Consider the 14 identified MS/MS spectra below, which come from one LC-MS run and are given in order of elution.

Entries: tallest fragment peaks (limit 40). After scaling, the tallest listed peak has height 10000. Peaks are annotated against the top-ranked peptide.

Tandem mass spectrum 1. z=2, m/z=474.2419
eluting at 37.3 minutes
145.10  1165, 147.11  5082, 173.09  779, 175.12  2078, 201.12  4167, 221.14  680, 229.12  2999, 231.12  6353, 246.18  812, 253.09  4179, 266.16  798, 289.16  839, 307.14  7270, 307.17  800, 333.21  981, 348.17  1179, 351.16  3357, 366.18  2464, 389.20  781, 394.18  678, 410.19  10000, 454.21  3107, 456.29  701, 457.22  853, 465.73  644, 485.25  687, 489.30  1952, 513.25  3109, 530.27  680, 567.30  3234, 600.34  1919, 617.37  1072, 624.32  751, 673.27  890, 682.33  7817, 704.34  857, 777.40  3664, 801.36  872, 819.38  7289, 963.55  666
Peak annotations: 147.11: y1 +K, 307.14: y2 +C(+57.02), 454.21: y3 +F, 567.30: y4 +L, 682.33: y5 +D, 819.38: y6 +H, 410.19: y6²⁺, 266.16: b2 +KH, 801.36: b6, 624.32: b5-NH3, 465.73: precursor-NH3²⁺, 201.12: internal DL-CO, 229.12: internal DL, 253.09: internal HD, 366.18: internal HDL, 513.25: internal HDLF
Interpretation: KHDLFC(+57.02)K
Confidence: very high
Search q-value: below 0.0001

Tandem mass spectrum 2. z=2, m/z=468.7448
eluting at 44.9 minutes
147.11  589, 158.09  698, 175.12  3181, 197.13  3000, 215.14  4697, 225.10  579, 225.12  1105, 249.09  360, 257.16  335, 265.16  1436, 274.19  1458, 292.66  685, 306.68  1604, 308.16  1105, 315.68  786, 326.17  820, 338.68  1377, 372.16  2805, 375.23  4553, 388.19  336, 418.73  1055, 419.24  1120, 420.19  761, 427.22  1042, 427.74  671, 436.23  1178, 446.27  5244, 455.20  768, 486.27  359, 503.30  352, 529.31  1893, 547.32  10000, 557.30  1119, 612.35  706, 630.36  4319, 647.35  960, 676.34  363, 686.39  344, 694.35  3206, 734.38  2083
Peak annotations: 175.12: y1 +R, 274.19: y2 +V, 375.23: y3 +T, 446.27: y4 +A, 547.32: y5 +T, 694.35: y6 +M(+15.99), 158.09: y1-NH3, 257.16: y2-NH3, 529.31: y5-H2O, 265.16: y5-H2O²⁺, 630.36: y6-CH4SO, 676.34: y6-H2O, 338.68: y6-H2O²⁺, 225.12: b2-H2O, 326.17: b3-CH4SO, 372.16: b3-H2O, 427.22: b4-CH4SO, 215.14: a2, 249.09: internal M(+15.99)T
Interpretation: ELM(+15.99)TATVR
Confidence: very high
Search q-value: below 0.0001

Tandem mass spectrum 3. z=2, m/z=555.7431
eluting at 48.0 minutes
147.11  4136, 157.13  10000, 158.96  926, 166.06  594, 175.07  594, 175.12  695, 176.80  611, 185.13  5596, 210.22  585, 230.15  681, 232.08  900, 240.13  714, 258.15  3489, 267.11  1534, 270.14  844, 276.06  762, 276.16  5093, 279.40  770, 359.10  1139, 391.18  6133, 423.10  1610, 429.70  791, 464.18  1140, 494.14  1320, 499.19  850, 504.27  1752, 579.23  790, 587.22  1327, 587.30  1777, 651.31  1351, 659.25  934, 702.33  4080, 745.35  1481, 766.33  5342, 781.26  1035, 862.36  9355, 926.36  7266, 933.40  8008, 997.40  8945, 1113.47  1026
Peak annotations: 147.11: y1 +K, 276.16: y2 +E, 391.18: y3 +D, 504.27: y4 +I, 651.31: y5 +M(+15.99), 766.33: y6 +D, 926.36: y7 +C(+57.02), 997.40: y8 +A, 185.13: b2 +IA, 258.15: y2-H2O, 587.30: y5-CH4SO, 702.33: y6-CH4SO, 862.36: y7-CH4SO, 933.40: y8-CH4SO, 157.13: a2, 232.08: internal AC(+57.02), 276.06: internal C(+57.02)D, 494.14: internal AC(+57.02)DM(+15.99)
Interpretation: IAC(+57.02)DM(+15.99)IDEK
Confidence: very high
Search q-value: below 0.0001

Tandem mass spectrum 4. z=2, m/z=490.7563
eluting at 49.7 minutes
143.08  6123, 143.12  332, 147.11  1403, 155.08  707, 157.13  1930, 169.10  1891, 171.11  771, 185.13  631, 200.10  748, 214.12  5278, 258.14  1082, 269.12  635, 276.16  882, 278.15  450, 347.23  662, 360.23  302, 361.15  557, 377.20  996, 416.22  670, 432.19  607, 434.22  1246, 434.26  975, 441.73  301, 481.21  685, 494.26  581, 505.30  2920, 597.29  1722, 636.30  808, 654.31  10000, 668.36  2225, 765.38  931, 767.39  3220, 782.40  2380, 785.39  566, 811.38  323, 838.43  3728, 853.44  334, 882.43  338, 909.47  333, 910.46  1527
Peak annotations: 147.11: y1 +K, 276.16: y2 +E, 377.20: y3 +T, 434.22: y4 +G, 597.29: y5 +Y, 654.31: y6 +G, 767.39: y7 +L, 838.43: y8 +A, 909.47: y9 +A, 143.08: b2 +AA, 214.12: b3 +A, 258.14: y2-H2O, 416.22: y4-H2O, 636.30: y6-H2O, 143.12: internal LG-CO, 157.13: internal AL-CO, 171.11: internal LG, 185.13: internal AL
Interpretation: AAALGYGTEK
Confidence: very high
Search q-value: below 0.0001

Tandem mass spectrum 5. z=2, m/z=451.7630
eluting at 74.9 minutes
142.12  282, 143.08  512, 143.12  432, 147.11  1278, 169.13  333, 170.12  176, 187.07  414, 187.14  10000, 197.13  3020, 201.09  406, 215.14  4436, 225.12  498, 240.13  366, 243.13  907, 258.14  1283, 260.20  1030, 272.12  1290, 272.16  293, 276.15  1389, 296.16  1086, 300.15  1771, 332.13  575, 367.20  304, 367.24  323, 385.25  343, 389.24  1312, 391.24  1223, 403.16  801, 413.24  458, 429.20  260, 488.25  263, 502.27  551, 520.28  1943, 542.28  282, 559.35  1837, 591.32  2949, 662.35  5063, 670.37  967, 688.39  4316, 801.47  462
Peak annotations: 147.11: y1 +K, 276.15: y2 +E, 389.24: y3 +I, 559.35: y5 +GI, 688.39: y6 +E, 801.47: y7 +L, 215.14: b2 +TL, 258.14: y2-H2O, 670.37: y6-H2O, 197.13: b2-H2O, 187.14: a2, 187.07: internal EG, 300.15: internal LEG, 413.24: internal LEGI
Interpretation: TLEGIIEK
Confidence: very high
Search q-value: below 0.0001
Probable second peptide in the scan: EIAAEMLK [z=2] - 243.13: b2, 260.20: y2, 391.24: y3, 520.28: y4, 591.32: y5, 662.35: y6

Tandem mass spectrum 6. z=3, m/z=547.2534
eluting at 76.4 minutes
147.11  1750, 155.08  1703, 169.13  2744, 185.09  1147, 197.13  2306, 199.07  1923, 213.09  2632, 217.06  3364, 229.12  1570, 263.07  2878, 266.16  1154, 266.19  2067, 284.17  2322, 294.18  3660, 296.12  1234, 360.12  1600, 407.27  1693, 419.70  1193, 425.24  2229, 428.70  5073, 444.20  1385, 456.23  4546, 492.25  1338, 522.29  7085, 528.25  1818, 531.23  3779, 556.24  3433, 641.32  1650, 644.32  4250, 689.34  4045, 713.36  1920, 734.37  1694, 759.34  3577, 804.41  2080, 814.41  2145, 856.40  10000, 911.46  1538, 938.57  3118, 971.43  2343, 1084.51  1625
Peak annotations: 147.11: y1 +K, 284.17: y2 +H, 444.20: y3 +C(+57.02), 531.23: y4 +S, 644.32: y5 +L, 759.34: y6 +D, 856.40: y7 +P, 428.70: y7²⁺, 971.43: y8 +D, 1084.51: y9 +I, 689.34: y12²⁺ +PPV, 263.07: b2 +M(+15.99)D, 360.12: b3 +P, 556.24: b5 +PV, 266.16: y2-H2O, 419.70: y7-H2O²⁺, 199.07: b2-CH4SO, 296.12: b3-CH4SO, 492.25: b5-CH4SO, 528.25: a5, 169.13: internal PV-CO, 185.09: internal DP-CO, 197.13: internal PV, 213.09: internal DP, 229.12: internal ID, 294.18: internal PPV, 407.27: internal PPVI, 425.24: internal PVID, 522.29: internal PPVID
Interpretation: M(+15.99)DPPVIDPDLSC(+57.02)HK
Confidence: very high
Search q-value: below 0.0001

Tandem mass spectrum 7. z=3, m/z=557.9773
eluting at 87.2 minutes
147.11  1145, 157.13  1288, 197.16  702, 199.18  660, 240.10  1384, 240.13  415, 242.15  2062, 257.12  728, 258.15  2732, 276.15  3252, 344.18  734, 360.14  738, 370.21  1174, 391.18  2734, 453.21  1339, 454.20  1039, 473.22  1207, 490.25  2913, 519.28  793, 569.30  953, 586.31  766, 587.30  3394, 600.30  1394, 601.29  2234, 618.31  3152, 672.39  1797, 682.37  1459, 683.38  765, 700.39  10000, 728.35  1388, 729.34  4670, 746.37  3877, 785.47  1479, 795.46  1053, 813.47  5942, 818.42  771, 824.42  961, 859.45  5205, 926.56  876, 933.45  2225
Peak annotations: 147.11: y1 +K, 276.15: y2 +E, 391.18: y3 +D, 490.25: y4 +V, 618.31: y5 +Q, 746.37: y6 +Q, 859.45: y7 +L, 587.30: b5, 700.39: b6 +L, 813.47: b7 +I, 926.56: b8 +L, 258.15: y2-H2O, 473.22: y4-NH3, 600.30: y5-H2O, 601.29: y5-NH3, 728.35: y6-H2O, 729.34: y6-NH3, 569.30: b5-H2O, 682.37: b6-H2O, 795.46: b7-H2O, 672.39: a6, 785.47: a7, 242.15: internal LQ, 257.12: internal QQ, 344.18: internal TEL, 360.14: internal ETE, 370.21: internal LQQ
Interpretation: KVETELILQQVDEK
Confidence: very high
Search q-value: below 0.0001

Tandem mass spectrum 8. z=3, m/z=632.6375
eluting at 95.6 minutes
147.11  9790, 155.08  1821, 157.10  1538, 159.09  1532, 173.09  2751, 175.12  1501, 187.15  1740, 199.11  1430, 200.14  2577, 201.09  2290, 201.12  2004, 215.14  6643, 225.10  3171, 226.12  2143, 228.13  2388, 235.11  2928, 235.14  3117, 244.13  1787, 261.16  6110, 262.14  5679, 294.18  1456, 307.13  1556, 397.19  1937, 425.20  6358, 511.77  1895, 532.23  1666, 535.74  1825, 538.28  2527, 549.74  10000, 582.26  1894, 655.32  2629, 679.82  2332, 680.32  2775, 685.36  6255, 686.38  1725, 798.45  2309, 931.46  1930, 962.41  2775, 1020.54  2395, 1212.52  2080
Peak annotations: 147.11: y1 +K, 262.14: y2 +D, 425.20: y3 +Y, 538.28: y4 +I, 685.36: y5 +F, 798.45: y6 +L, 201.09: b2 +AE, 549.74: b9²⁺, 679.82: b11²⁺ +LF, 244.13: y2-H2O, 173.09: a2, 225.10: internal SH, 680.32: b11²⁺+i
Interpretation: AESHIYMEHLFIYDK
Confidence: very high
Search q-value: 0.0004

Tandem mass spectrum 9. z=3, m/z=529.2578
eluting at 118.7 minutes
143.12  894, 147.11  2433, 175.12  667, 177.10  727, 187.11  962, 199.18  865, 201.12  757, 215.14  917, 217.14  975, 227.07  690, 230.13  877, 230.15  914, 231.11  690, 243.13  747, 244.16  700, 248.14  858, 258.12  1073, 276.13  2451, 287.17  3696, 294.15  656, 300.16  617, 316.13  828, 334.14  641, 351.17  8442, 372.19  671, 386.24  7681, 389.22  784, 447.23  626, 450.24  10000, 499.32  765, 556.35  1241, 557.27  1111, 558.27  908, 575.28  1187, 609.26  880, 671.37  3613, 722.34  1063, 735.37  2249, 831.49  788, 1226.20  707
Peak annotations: 147.11: y1 +K, 294.15: y2 +M(+15.99), 351.17: y3 +G, 450.24: y4 +V, 735.37: y7 +DGI, 276.13: b2 +QF, 389.22: b3 +I, 575.28: b5 +EG, 722.34: b6 +F, 230.15: y2-CH4SO, 287.17: y3-CH4SO, 334.14: y3-NH3, 386.24: y4-CH4SO, 499.32: y5-CH4SO, 671.37: y7-CH4SO, 258.12: b2-H2O, 372.19: b3-NH3, 557.27: b5-H2O, 248.14: a2, 215.14: internal IE-CO, 243.13: internal IE
Interpretation: QFIEGFEDGIVGM(+15.99)K
Confidence: very high
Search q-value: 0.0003

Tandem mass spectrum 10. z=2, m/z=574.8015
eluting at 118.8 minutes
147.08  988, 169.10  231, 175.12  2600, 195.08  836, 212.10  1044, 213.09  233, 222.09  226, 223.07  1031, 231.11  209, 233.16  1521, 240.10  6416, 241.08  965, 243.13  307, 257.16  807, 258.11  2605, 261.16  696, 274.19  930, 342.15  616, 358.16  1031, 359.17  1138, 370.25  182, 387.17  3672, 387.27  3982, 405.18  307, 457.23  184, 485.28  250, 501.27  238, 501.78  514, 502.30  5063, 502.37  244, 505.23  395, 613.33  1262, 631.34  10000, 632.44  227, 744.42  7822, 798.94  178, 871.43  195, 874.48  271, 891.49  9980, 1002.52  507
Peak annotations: 175.12: y1 +R, 274.19: y2 +V, 387.27: y3 +L, 502.30: y4 +D, 631.34: y5 +E, 744.42: y6 +L, 891.49: y7 +F, 258.11: b2 +EQ, 405.18: b3 +F, 257.16: y2-NH3, 370.25: y3-NH3, 485.28: y4-NH3, 613.33: y5-H2O, 1002.52: y8-NH3, 501.27: y8-H2O²⁺, 240.10: b2-H2O, 241.08: b2-NH3, 387.17: b3-H2O, 233.16: internal FL-CO, 243.13: internal LE, 261.16: internal FL, 358.16: internal LED, 457.23: internal EDLV, 505.23: internal FLED
Interpretation: EQFLEDLVR
Confidence: very high
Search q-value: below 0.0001

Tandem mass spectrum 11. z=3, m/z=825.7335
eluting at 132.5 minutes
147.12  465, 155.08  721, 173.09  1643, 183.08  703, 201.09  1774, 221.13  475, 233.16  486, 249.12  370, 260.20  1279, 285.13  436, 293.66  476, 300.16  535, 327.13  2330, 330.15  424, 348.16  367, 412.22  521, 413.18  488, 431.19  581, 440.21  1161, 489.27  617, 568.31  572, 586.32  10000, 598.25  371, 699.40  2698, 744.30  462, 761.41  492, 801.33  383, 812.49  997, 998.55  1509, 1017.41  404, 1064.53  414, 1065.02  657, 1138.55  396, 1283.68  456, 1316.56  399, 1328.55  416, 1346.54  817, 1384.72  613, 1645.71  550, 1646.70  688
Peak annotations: 147.12: y1 +K, 260.20: y2 +L, 489.27: y5 +GGD, 586.32: y6 +P, 293.66: y6²⁺, 699.40: y7 +L, 812.49: y8 +I, 998.55: y10 +GE, 1283.68: y13 +GDI, 1384.72: y14 +T, 1064.53: y20²⁺, 201.09: b2 +EA, 348.16: b3 +F, 568.31: y6-H2O, 330.15: b3-H2O, 431.19: b4-H2O, 1346.54: b12-H2O, 221.13: internal FT-CO, 249.12: internal FT, 285.13: internal FH, 300.16: internal IGE, 327.13: internal PGGD, 440.21: internal PGGDL, 1065.02: y20²⁺+i
Interpretation: EAFTDGWFHTGDIGEILPGGDLK
Confidence: very high
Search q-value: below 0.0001

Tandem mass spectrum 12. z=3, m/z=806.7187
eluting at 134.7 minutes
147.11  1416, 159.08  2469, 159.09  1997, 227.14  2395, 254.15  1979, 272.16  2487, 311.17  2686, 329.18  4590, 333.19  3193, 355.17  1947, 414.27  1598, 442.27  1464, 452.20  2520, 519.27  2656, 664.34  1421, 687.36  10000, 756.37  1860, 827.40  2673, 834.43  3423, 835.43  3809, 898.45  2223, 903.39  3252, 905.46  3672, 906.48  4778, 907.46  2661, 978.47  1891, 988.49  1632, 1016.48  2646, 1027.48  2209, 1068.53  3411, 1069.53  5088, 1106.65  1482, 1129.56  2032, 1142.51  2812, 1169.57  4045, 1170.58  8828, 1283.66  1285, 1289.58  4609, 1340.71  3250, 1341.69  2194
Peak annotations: 664.34: y5, 827.40: y6 +Y, 898.45: y7 +A, 1027.48: y8 +E, 1142.51: y9 +D, 1289.58: y10 +F, 756.37: b7, 903.39: b8 +M(+15.99), 452.20: b8²⁺, 1016.48: b9 +I, 1129.56: b10 +I
Interpretation: VGNRDDVM(+15.99)IIFDEAYNEFVR
Confidence: high
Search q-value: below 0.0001
Probable second peptide in the scan: SALGLTYAFPAWWK [z=2] - 147.11: y1, 159.08: b2, 272.16: b3, 329.18: b4, 333.19: y2, 442.27: b5, 519.27: y3, 687.36: y5, 834.43: y6, 905.46: y7, 1068.53: y8, 1169.57: y9

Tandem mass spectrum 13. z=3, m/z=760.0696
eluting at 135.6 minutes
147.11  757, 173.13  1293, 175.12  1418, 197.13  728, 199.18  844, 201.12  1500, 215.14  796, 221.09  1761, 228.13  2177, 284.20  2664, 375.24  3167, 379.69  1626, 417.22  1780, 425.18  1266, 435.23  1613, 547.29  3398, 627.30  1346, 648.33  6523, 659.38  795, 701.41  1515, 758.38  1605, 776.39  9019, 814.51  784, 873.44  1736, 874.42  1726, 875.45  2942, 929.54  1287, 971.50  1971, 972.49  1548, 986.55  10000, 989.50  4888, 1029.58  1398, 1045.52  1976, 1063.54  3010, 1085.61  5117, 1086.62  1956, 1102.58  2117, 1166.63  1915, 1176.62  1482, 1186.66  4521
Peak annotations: 175.12: y1 +R, 375.24: y3 +IS, 547.29: y5 +GD, 648.33: y6 +T, 776.39: y7 +Q, 875.45: y8 +V, 989.50: y9 +N, 1102.58: y10 +L, 284.20: b3 +IGL, 659.38: b6 +LFD, 1063.54: b10, 1176.62: b11 +I, 758.38: y7-H2O, 379.69: y7-H2O²⁺, 1045.52: b10-H2O, 173.13: internal IS-CO, 201.12: internal IS, 228.13: internal LN
Interpretation: IGLLFDSTSEILNVQTGDISR
Confidence: very high
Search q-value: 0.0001

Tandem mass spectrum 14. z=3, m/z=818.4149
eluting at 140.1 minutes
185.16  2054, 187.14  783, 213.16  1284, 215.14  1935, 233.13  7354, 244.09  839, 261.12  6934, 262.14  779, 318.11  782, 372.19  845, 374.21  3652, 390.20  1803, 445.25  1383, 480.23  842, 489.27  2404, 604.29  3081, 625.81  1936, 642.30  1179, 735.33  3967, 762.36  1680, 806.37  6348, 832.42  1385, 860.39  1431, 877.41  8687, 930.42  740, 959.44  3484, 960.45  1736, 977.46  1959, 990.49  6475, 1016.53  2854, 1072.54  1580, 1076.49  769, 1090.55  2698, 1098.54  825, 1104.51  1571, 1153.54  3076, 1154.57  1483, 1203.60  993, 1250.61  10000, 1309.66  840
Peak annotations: 262.14: y2 +DK, 390.20: y3 +Q, 489.27: y4 +V, 604.29: y5 +D, 735.33: y6 +M, 806.37: y7 +A, 877.41: y8 +A, 990.49: y9 +L, 1153.54: y10 +Y, 1250.61: y11 +P, 625.81: y11²⁺, 213.16: b2 +LV, 642.30: b6, 977.46: b9 +SFT, 1090.55: b10 +L, 372.19: y3-H2O, 860.39: y8-NH3, 959.44: b9-H2O, 1072.54: b10-H2O, 185.16: a2, 187.14: internal TL-CO, 215.14: internal TL, 233.13: internal PY-CO, 244.09: internal DQ, 261.12: internal PY, 318.11: internal AMD, 374.21: internal LPY, 445.25: internal PYLA
Interpretation: LVDQGESFTLLPYLAAMDVQDK
Confidence: very high
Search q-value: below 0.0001

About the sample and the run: Conditions of this sample: organism: Bdellovibrio bacteriovorus; material: cells; extract: whole cell extract; method: Q Exactive, HCD, 120 min gradient. Digestion: trypsin. For these spectra the fragmentation method was HCD.